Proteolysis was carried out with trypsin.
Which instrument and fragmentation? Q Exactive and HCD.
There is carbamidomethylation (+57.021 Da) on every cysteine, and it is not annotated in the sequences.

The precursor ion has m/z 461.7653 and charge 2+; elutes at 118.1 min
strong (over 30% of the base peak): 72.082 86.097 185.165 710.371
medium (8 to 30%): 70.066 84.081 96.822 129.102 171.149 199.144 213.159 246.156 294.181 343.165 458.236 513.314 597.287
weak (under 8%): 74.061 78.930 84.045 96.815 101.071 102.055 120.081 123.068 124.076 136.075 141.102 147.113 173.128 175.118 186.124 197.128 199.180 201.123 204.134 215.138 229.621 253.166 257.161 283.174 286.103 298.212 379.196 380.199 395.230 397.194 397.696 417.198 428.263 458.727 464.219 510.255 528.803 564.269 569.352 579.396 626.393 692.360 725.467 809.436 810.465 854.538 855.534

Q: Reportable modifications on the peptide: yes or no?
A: No, none to report.

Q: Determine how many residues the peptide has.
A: The peptide is 8 residues long.

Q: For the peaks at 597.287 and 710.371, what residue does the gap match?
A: The residue matching the gap of 113.084 is leucine or isoleucine (L/I), residue mass 113.084.

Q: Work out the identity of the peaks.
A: 147.113 is y1, 294.181 is y2, 395.230 is y3, 510.255 is y4, 597.287 is y5, 710.371 is y6, 809.436 is y7, 213.159 is b2, 129.102 is y1-H2O, 692.360 is y6-H2O, 185.165 is a2, 173.128 is LS-CO internal, 201.123 is LS internal, 417.198 is LSDT internal, 72.082 is imm V, 74.061 is imm T, 84.081 is imm K-NH3, 86.097 is imm L/I, 120.081 is imm F

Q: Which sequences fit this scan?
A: LVLSDTFK (0.99)

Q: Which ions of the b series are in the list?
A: b2.